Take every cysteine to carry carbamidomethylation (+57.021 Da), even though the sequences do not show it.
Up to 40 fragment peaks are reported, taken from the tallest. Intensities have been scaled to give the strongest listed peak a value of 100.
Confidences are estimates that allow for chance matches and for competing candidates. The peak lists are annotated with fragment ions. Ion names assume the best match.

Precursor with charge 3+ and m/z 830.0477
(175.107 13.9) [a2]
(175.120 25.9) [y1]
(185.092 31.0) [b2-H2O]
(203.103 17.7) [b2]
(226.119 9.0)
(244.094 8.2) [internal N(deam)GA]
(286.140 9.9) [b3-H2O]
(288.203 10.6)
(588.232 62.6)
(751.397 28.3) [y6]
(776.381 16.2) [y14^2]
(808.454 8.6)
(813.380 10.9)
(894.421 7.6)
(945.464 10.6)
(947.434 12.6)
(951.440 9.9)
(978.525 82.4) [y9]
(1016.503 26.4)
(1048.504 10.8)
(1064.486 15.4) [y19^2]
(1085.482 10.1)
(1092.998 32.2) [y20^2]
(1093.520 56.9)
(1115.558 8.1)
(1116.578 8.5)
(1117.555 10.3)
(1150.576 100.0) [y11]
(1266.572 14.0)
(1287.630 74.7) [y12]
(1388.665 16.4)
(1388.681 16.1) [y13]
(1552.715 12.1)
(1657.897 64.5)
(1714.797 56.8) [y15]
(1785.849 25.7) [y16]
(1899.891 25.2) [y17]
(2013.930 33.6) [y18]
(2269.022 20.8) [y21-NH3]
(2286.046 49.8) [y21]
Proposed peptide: TTTGNNNAYYTHGN(deam)GAVFMQAVR
Match confidence: 0.98
Also possible: none
Modifications: deamidation on N14; Monoisotopic mass: 2487.1237 Da; Intensity explained: 64%; Protein: Phage tail protein (HWQ14_08370, A0A7H8UCV9); Protein's organism: Enterobacter cloacae; Observed mass: 2487.121 Da

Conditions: The sample analysed here came from Enterobacter cloacae. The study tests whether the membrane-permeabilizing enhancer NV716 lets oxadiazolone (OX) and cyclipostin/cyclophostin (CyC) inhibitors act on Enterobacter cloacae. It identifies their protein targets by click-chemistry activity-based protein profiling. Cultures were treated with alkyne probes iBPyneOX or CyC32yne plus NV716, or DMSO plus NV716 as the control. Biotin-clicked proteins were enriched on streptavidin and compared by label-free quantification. Experimental condition: strain: ATCC 23355; material: cell lysate; extract: streptavidin enrichment of click-labelled proteins. Proteins were subjected to digestion with trypsin. The mass spectrometer was Q Exactive Plus. These are deconvoluted peaks, so an ion of higher charge, the precursor included, can appear at its 1+ m/z.